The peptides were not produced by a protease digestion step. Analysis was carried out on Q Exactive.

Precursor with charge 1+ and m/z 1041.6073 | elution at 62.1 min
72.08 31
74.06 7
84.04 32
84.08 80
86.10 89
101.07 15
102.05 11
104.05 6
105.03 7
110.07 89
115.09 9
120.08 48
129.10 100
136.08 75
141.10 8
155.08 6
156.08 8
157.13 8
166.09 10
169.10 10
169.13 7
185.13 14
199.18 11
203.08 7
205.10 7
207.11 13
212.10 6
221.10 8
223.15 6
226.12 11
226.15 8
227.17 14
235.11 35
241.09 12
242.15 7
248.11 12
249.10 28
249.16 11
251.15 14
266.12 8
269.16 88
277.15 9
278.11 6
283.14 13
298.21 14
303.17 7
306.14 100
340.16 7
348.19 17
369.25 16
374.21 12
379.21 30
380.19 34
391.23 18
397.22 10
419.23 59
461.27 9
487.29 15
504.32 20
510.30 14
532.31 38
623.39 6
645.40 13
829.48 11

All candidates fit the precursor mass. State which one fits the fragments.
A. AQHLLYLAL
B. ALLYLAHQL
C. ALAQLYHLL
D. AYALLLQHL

Choose D, AYALLLQHL. Matched b and y ions by option: 0 for A, 5 for B, 1 for C and 8 for D.

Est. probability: 0.99
Marked peaks: 269.16: y2, 397.22: y3, 510.30: y4, 623.39: y5, 235.11: b2, 306.14: b3, 419.23: b4, 532.31: b5, 251.15: y2-18, 379.21: y3-18, 207.11: a2, 391.23: a4, 504.32: a5, 157.13: internal AL-28, 185.13: internal AL, 199.18: internal LL-28, 227.17: internal LL, 242.15: internal LQ, 266.12: internal QH, 298.21: internal ALL, 348.19: internal YAL, 461.27: internal YALL, 84.04: imm. Q-17, 86.10: imm. L/I, 101.07: imm. Q, 110.07: imm. H, 136.08: imm. Y